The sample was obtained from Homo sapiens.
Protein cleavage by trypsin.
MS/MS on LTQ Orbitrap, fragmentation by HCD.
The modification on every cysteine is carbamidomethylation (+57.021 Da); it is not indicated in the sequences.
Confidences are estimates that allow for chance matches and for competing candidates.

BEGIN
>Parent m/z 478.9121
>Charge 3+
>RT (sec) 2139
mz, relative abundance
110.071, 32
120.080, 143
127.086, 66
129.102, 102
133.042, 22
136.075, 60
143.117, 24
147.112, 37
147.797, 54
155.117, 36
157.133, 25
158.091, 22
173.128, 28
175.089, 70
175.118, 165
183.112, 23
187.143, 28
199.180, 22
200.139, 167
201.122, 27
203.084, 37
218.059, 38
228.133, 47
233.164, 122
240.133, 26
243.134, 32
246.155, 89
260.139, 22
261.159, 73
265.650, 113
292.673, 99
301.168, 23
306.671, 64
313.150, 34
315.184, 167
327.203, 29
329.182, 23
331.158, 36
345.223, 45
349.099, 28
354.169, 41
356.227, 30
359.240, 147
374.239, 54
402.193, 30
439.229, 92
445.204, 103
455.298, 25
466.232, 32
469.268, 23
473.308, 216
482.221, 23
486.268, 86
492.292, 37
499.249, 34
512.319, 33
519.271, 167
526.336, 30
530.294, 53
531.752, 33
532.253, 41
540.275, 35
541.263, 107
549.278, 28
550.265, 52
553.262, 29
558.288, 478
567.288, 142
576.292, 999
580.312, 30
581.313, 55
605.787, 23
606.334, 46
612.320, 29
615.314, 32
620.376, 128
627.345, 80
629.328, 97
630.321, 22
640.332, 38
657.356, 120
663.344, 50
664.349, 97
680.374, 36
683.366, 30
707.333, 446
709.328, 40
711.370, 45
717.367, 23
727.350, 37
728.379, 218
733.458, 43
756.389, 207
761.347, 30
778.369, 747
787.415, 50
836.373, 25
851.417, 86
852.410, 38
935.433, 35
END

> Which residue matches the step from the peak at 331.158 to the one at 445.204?
The peaks are 114.046 apart, matching asparagine (N) with residue mass 114.043.

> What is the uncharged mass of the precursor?
1433.714 Da, the result of (m/z minus 1.00728) times 3.

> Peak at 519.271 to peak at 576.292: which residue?
That is a gap of 57.021, so it matches glycine (G) (residue mass 57.021).

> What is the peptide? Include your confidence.
SDKNLVAMGCLAR [99%]

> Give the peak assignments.
133.042 (C(cam) immonium) | 158.091 (y1-NH3) | 175.089 (internal AM-CO) | 175.118 (y1) | 200.139 (internal NL-CO) | 203.084 (internal AM) | 218.059 (internal GC) | 228.133 (internal NL) | 246.155 (y2) | 260.139 (y4^2+) | 313.150 (b3-H2O) | 327.203 (internal NLV) | 329.182 (b6^2+) | 331.158 (b3) | 349.099 (internal MGC) | 354.169 (y6^2+) | 356.227 (internal KNL) | 359.240 (y3) | 445.204 (b4) | 455.298 (internal KNLV) | 519.271 (y4) | 530.294 (a5) | 540.275 (b5-H2O) | 541.263 (b5-NH3) | 558.288 (b5) | 576.292 (y5) | 640.332 (b6-NH3) | 657.356 (b6) | 707.333 (y6) | 711.370 (b7-NH3) | 761.347 (y7-NH3) | 778.369 (y7)

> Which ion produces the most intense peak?
m/z 576.292 is assigned as y5, that is, the last 5 residues (GCLAR), charge 1+.

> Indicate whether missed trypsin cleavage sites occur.
The peptide has 1, after K3.

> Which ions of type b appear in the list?
b3, b4, b5 and b6.